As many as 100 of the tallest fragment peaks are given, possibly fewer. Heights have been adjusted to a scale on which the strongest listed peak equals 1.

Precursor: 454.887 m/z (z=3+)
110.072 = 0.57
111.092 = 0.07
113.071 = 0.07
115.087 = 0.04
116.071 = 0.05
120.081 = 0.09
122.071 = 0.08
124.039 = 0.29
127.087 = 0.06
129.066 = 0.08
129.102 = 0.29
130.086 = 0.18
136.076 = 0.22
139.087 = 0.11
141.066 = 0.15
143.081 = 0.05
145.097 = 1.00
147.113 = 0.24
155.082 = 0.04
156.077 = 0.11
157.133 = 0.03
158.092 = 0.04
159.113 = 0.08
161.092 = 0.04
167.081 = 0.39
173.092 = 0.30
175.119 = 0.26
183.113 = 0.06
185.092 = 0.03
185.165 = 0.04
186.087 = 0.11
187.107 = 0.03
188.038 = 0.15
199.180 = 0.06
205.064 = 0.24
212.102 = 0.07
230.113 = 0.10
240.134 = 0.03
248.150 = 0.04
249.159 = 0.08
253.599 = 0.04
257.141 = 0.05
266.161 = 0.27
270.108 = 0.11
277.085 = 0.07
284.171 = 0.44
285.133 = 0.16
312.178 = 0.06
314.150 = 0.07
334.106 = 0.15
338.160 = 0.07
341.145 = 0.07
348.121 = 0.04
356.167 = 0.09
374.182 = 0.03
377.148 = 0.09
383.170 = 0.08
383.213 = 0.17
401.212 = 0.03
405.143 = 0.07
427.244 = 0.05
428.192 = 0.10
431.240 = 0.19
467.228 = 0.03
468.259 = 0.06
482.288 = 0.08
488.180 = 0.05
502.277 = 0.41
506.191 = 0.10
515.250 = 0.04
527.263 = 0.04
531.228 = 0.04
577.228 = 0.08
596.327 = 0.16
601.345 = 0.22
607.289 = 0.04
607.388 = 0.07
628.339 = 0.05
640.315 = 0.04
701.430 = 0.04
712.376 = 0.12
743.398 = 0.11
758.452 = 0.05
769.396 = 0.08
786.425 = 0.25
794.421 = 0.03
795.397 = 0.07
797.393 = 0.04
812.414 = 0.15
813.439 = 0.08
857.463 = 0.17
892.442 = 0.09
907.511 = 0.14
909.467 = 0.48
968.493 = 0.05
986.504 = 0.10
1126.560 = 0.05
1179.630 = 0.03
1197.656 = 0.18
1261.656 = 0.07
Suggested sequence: TAGM[Oxidation]EAGQVAFHK (99%)
Modifications: oxidation on M4
Formula: C58H91N17O19S
Calculated mass: 1361.6398 Da
Explained intensity: 47%
Backbone bonds with an ion: 10 of 12
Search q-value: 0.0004
Order not shown by the fragments: T1-A2, G7-Q8
Ion assignments:
  145.097 a2
  110.072 immonium H
  284.171 y2
  502.277 y4
  173.092 b2
  129.102 y1-H2O
  266.161 y2-H2O
  786.425 y7
  147.113 y1
  601.345 y5
  431.240 y3
  130.086 y1-NH3
  857.463 y8
  334.106 internal-GM[Oxidation]E
  712.376 y6-NH3
  986.504 y9
  506.191 b5
  230.113 b3
  120.081 immonium F
  377.148 b4
  769.396 y7-NH3
  577.228 b6
  405.143 internal-AGM[Oxidation]E
  212.102 b3-H2O
  968.493 y9-H2O
  488.180 b5-H2O
  1126.560 y11-CH4SO
  155.082 b2-H2O
  348.121 internal-M[Oxidation]EA

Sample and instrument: The study covers Spodoptera frugiperda and Trichoplusia ni. Sample conditions: strain: Sf21; material: cells; extract: tryptic peptides, high pH reversed-phase prefractionated; method: MaxQuant Andromeda peak list, HCD FTMS. Protease used: trypsin. Charge deconvolution was applied to those fragments whose charge was readable.